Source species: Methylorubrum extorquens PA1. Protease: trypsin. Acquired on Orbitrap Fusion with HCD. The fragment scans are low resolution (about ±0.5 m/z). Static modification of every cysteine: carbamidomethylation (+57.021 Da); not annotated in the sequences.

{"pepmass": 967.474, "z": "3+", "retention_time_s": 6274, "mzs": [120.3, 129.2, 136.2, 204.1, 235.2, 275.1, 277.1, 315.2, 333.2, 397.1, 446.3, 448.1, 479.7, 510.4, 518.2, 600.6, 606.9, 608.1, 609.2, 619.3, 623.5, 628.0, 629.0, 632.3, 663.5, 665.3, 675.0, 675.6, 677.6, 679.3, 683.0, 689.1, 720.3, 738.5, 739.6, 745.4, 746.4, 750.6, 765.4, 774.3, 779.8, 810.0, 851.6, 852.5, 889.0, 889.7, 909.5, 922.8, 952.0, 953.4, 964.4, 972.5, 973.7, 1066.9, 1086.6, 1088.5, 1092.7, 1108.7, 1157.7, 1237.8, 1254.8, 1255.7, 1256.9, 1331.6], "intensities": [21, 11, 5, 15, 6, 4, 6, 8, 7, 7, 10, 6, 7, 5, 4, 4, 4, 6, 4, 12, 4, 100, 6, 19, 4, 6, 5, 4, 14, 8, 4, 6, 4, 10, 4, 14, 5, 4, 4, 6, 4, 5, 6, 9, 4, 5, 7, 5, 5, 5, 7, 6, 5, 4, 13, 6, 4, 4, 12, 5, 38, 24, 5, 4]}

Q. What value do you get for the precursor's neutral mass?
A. Neutral mass: 2899.400 Da; formula: (m/z − 1.00728) × 3.

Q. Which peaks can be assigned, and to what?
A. [(204.1, "y2 +GK"), (333.2, "y3 +E"), (446.3, "y4 +I"), (632.3, "y6 +GE"), (745.4, "y7 +L"), (972.5, "y9 +NL"), (1086.6, "y10 +N"), (1157.7, "y11 +A"), (1254.8, "y12 +P"), (628.0, "y12^2"), (677.6, "y13^2 +V"), (738.5, "b6"), (665.3, "b11^2"), (774.3, "b13^2 +FA"), (129.2, "y1-18"), (315.2, "y3-18"), (720.3, "b6-18"), (765.4, "b13-18^2"), (136.2, "imm(Y)"), (739.6, "b6 iso1"), (746.4, "y7 iso1"), (973.7, "y9 iso1"), (1255.7, "y12 iso1")]

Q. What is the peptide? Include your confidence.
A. GMKEYELSFEDFAVPANNLLGEIEGK
Confidence: confident

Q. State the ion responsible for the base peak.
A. m/z: 628.0 | Ion: y12^2 | Description: the last 12 residues (PANNLLGEIEGK), charge 2+

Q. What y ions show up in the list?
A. y2, y3, y4, y6, y7, y9, y10, y11, y12 and y13.

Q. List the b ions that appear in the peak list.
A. b6, b11 and b13.